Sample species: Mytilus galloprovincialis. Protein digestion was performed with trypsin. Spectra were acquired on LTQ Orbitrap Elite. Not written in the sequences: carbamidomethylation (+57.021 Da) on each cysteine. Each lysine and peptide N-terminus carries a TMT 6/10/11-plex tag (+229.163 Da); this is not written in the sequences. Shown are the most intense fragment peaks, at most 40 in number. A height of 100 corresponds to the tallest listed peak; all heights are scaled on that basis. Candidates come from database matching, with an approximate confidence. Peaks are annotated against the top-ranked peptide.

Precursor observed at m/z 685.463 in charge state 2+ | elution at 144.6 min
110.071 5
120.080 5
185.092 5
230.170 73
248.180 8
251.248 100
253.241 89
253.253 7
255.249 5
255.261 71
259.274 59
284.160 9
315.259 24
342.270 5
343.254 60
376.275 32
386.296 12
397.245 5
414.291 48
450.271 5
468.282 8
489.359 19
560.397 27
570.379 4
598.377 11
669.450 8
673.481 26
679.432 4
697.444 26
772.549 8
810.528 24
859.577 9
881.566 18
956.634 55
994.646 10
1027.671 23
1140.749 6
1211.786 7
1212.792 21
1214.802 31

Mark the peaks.
376.275 = y1 +K, 489.359 = y2 +I, 560.397 = y3 +A, 673.481 = y4 +L, 772.549 = y5 +V, 859.577 = y6 +S, 956.634 = y7 +P, 1027.671 = y8 +A, 343.254 = b1 +L, 414.291 = b2 +A, 598.377 = b4 +PS, 697.444 = b5 +V, 810.528 = b6 +L, 881.566 = b7 +A, 994.646 = b8 +I, 679.432 = b5-H2O, 315.259 = a1, 386.296 = a2, 570.379 = a4, 669.450 = a5, 185.092 = int. PS, 284.160 = int. PSV, 397.245 = int. PSVL, 468.282 = int. PSVLA, 230.170 = cleaved tag

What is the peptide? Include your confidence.
LAPSVLAIK - 0.99

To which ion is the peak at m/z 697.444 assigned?
That's b5 at m/z 697.444, in other words the first 5 residues (LAPSV), charge 1+.

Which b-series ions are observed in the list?
b1, b2, b4, b5, b6, b7 and b8.

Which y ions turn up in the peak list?
y1, y2, y3, y4, y5, y6, y7 and y8.